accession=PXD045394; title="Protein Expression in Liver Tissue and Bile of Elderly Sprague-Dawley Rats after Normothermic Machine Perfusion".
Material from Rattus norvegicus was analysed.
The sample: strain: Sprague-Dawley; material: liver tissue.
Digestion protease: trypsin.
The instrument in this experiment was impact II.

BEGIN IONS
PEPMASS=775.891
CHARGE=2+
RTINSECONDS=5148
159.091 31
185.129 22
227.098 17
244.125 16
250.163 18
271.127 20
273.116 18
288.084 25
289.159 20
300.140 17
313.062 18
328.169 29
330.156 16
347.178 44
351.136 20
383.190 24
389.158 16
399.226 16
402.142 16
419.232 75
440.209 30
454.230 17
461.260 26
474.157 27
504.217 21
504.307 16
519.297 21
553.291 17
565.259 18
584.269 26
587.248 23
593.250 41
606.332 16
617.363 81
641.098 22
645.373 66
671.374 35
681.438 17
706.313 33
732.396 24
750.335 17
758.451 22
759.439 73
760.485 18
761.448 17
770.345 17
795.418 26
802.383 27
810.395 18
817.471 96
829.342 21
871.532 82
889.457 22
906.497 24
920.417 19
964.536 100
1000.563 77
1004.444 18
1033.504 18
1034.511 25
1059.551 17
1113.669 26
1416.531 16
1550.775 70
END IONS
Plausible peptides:
* LN(deam)GDWFSIVVASNK (prob. 50%)
Precursor neutral mass: 1549.767 Da
Peak annotations:
159.091,imm. W
244.125,y2-NH3
288.084,int. N(deam)GD
419.232,y4
587.248,b5
617.363,y6
817.471,y8
964.536,y9
1033.504,b9